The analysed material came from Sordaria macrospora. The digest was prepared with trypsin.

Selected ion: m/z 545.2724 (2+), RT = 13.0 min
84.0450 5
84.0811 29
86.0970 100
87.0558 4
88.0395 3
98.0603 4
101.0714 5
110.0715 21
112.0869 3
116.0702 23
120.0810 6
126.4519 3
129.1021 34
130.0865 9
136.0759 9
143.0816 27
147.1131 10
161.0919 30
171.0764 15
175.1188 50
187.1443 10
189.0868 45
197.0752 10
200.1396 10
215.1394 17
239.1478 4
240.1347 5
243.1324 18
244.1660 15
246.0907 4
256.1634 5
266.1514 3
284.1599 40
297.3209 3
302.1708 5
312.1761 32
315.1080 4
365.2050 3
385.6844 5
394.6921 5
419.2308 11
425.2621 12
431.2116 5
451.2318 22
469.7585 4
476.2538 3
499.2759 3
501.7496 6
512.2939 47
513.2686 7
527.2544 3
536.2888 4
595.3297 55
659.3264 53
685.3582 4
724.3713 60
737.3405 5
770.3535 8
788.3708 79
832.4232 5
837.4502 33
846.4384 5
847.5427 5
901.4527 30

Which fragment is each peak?
84.0450 E-H2O immonium, 86.0970 L/I immonium, 110.0715 H immonium, 112.0869 R-NH3 immonium, 161.0919 a2+, 171.0764 b2-H2O+, 175.1188 y1+, 187.1443 internal TL-CO, 189.0868 b2+, 215.1394 internal TL, 243.1324 internal LE, 284.1599 b3-H2O+, 302.1708 b3+, 312.1761 y2+, 385.6844 y6-H2O++, 394.6921 y6++, 419.2308 y7-CH4SO++, 425.2621 y3+, 431.2116 b4+, 451.2318 y7++, 469.7585 y8-CH4SO++, 501.7496 y8++, 512.2939 y4+, 513.2686 precursor-CH4SO++, 595.3297 y5-CH4SO+, 659.3264 y5+, 724.3713 y6-CH4SO+, 770.3535 y6-H2O+, 788.3708 y6+, 901.4527 y7+

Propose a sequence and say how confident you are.
STLEM(+15.99)SLHR [99%]